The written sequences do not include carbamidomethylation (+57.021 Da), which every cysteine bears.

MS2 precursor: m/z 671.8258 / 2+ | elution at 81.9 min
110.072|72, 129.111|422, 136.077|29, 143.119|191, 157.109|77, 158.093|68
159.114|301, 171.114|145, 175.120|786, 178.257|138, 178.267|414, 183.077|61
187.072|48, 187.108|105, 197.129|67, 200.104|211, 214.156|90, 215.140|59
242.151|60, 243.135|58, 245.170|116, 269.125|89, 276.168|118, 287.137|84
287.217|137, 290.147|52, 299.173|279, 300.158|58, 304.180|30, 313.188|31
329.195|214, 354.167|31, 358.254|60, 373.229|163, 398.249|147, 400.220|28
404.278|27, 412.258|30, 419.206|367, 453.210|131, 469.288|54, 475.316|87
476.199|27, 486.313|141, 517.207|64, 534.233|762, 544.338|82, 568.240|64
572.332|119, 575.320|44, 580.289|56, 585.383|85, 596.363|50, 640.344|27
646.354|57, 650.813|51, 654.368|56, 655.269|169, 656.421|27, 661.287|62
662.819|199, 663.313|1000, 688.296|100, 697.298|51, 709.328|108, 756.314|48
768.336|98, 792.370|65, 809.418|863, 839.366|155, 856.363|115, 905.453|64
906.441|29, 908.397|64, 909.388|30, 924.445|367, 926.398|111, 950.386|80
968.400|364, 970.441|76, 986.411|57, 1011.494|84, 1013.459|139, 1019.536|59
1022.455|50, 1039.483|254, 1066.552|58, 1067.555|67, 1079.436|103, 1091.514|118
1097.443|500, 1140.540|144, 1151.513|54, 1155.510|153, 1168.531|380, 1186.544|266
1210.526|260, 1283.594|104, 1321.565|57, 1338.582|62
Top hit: RFDDYAASLER, firm
Calculated mass: 1341.6313 Da | Matched intensity: 46% | Bonds covered: 10 of 10 | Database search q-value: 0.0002 | From protein: Glycine--tRNA ligase beta subunit (glyS, Q2KBT5) | Species: Rhizobium etli | Precursor neutral mass: 1341.637 Da
Ions assigned: {"136.077": "imm. Y", "157.109": "y1-H2O", "158.093": "y1-NH3", "175.120": "y1", "215.140": "int LE-CO", "243.135": "int LE", "287.137": "y2-NH3", "304.180": "b2", "400.220": "y3-NH3", "419.206": "b3", "517.207": "b4-NH3", "534.233": "b4", "575.320": "y5", "646.354": "y6", "662.819": "precursor-H2O++", "663.313": "precursor-NH3++", "697.298": "b5", "768.336": "b6", "809.418": "y7", "839.366": "b7", "906.441": "y8-H2O", "908.397": "b8-H2O", "924.445": "y8", "926.398": "b8", "1011.494": "a9", "1022.455": "b9-NH3", "1039.483": "b9", "1140.540": "a10", "1151.513": "b10-NH3", "1168.531": "b10", "1186.544": "y10"}

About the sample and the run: Sample from Rhizobium etli CFN 42. Recorded for this sample: strain: CFN42; material: bacteroids from root nodules; setting: symbiosis with Phaseolus vulgaris; time: 18 days post-inoculation. Proteolytic enzyme: trypsin. Acquisition details: instrument LTQ, fragmentation HCD.